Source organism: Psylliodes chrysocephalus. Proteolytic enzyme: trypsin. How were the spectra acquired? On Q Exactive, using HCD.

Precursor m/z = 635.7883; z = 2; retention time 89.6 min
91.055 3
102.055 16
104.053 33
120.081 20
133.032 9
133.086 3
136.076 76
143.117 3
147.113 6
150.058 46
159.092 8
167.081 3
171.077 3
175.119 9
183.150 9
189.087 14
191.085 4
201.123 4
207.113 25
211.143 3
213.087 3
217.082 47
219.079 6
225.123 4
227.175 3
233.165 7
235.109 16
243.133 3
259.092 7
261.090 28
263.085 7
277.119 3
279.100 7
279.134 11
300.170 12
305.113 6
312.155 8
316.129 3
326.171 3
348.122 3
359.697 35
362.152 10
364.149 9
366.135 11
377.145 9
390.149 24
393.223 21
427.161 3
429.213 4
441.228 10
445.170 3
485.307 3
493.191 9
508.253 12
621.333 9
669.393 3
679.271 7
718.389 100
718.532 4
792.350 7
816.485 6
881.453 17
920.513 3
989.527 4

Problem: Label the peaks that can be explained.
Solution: y1 = 150.058, y2 = 279.100, y3 = 366.135, b2 = 235.109, b3 = 364.149, b4 = 493.191, b5 = 679.271, b6 = 792.350, y2-H2O = 261.090, y3-H2O = 348.122, a2 = 207.113, internal EEW-H2O = 427.161, internal EWL = 429.213, internal EEW = 445.170, E immonium = 102.055, M immonium = 104.053, F immonium = 120.081, W immonium = 159.092

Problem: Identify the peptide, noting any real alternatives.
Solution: {"SFEEWLLSEM": "near certain, 99%"}

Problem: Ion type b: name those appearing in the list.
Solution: b2, b3, b4, b5 and b6.

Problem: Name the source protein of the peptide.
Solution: Alpha-actinin, sarcomeric (PSYICH_LOCUS5733, A0A9P0CRR4), residues 370 to 379.

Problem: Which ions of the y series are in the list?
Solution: y1, y2 and y3.

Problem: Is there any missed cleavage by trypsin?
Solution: It has none.